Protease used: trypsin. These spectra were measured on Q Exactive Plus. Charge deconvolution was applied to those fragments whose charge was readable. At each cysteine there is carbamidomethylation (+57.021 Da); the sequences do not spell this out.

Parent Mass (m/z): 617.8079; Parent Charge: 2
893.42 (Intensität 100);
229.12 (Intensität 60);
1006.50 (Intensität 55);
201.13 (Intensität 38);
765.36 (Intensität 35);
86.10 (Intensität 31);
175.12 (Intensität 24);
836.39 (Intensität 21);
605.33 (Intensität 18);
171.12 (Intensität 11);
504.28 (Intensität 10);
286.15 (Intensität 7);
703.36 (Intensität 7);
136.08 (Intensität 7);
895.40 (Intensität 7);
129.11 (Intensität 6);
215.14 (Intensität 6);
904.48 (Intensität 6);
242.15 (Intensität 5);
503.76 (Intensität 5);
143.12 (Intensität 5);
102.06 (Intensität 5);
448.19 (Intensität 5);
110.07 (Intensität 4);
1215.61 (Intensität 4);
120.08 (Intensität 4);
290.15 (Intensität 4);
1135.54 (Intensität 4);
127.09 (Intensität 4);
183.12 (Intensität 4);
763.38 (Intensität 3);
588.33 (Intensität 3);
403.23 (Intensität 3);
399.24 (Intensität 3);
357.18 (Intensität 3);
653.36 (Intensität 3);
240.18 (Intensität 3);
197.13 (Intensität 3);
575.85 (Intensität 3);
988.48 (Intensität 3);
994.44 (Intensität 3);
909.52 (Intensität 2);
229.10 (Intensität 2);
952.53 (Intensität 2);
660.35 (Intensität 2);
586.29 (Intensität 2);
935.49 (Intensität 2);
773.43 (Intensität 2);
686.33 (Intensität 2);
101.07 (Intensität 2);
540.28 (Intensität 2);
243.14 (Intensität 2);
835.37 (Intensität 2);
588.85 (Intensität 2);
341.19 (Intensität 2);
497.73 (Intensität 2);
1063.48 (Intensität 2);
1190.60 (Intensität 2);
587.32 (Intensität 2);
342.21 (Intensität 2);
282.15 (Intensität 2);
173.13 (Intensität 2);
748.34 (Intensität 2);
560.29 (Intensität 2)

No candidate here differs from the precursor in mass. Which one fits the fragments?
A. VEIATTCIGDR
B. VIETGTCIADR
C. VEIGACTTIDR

Which one? C, VEIGACTTIDR. The counts of b and y ions that match are 5 for A, 3 for B and 10 for C.

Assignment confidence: 99%
Assigned peaks:
342.21  b3
403.23  y3
503.76  y9^2+
504.28  y4
587.32  y5-18
605.33  y5
748.34  y6-17
765.36  y6
836.39  y7
893.42  y8
988.48  y9-18
1006.50  y9
1135.54  y10